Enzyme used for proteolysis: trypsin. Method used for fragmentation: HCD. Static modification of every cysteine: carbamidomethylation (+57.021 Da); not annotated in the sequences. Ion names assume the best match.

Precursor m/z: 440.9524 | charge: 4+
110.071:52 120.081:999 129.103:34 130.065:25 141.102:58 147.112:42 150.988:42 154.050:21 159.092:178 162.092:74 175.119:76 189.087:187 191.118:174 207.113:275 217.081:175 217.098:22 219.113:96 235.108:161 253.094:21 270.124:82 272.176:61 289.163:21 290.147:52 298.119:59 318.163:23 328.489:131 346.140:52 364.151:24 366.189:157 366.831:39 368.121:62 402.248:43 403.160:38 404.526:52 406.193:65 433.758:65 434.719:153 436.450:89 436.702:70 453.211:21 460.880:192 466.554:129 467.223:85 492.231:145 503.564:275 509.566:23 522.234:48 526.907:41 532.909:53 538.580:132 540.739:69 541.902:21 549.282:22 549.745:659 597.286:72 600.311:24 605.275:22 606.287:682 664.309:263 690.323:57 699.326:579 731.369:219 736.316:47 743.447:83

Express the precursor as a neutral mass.
The calculation (m/z − 1.00728) × 4 returns 1759.780 Da.

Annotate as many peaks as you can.
175.119,y1
290.147,y2
731.369,y6
366.189,y6²⁺
434.719,y7²⁺
492.231,y8²⁺
328.489,y8³⁺
549.745,y9²⁺
366.831,y9³⁺
606.287,y10²⁺
404.526,y10³⁺
699.326,y11²⁺
466.554,y11³⁺
509.566,y12³⁺
538.580,y13³⁺
235.108,b2
364.151,b3
540.739,y9-H2O²⁺
597.286,y10-H2O²⁺
690.323,y11-H2O²⁺
217.098,b2-H2O
346.140,b3-H2O
207.113,a2
436.450,p-H2O⁴⁺
436.702,p-NH3⁴⁺
189.087,internal SQ[Deamidated]-CO
217.081,internal SQ[Deamidated]
253.094,internal DH
368.121,internal DDH
403.160,internal SQ[Deamidated]W
110.071,immonium H
120.081,immonium F
159.092,immonium W

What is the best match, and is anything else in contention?
FSQ[Deamidated]WLDDHPSEKDR (very high)

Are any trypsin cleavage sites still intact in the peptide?
1 in total, after K12.

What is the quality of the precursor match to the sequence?
The theoretical value, m/z 440.9523, yields a relative error of +0.2 ppm.

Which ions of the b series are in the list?
b2 and b3.

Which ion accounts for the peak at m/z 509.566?
The identity of the m/z 509.566 peak is y12³⁺: the last 12 residues (QWLDDHPSEKDR), charge 3+.